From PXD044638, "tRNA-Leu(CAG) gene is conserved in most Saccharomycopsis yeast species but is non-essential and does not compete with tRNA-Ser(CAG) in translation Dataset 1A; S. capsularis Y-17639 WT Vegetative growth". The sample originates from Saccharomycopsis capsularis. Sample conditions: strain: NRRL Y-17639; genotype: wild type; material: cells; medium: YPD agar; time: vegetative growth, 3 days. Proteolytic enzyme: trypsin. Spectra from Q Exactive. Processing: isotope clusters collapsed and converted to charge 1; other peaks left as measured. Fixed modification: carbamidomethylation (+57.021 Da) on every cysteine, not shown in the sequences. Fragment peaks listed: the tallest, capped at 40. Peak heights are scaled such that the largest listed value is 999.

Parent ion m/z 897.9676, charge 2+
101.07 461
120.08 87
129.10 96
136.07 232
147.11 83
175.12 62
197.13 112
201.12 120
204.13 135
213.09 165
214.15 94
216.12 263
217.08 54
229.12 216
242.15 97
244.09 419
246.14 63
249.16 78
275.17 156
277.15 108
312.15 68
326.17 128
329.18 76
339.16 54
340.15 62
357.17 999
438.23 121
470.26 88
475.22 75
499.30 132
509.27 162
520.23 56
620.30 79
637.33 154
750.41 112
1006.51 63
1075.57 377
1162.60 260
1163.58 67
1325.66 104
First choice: IDQLYSPDIIQAYAGK [99%]
Formula: C82H127N19O26
Theoretical neutral mass: 1793.9200 Da
Precursor mass error: +0.4 ppm
Intensity explained: 83%
Backbone bonds with an ion: 12 of 15
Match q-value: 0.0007
Peak annotations: 357.17 b3 | 101.07 immonium Q | 244.09 int DQ | 1075.57 y10 | 1162.60 y11 | 136.07 immonium Y | 229.12 b2 | 213.09 int PD | 509.27 y5 | 275.17 y3 | 637.33 y6 | 204.13 y2 | 326.17 int PDI | 438.23 y4 | 201.12 a2 | 750.41 y7 | 277.15 int LY | 1325.66 y12 | 242.15 int QL | 129.10 y1-H2O | 214.15 int QL-CO | 470.26 b4 | 147.11 y1 | 620.30 y6-NH3 | 249.16 int LY-CO | 329.18 a3 | 340.15 b3-NH3 | 520.23 int DQLY | 339.16 b3-H2O